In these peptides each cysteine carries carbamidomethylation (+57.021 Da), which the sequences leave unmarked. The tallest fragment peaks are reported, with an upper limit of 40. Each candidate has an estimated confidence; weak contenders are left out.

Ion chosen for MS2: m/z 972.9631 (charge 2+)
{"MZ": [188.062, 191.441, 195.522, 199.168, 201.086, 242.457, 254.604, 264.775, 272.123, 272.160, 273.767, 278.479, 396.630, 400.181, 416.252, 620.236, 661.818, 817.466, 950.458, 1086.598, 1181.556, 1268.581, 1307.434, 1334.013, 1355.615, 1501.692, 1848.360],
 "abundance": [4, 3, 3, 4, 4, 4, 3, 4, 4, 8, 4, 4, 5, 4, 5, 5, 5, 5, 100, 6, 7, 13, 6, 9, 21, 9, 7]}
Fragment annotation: 950.458: y9+, 1501.692: y14+, 272.160: b3+
Candidates:
- TAVTAFSSTEPGTSEQGFK, probability 60%
Measured neutral mass: 1943.912 Da

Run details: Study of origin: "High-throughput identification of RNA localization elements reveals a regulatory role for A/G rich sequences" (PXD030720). The sample was taken from Mus musculus. Protease: trypsin. Acquired on Q Exactive HF. Peaks come from MaxQuant's processed lists, in which most multiply charged fragments are given as 1+.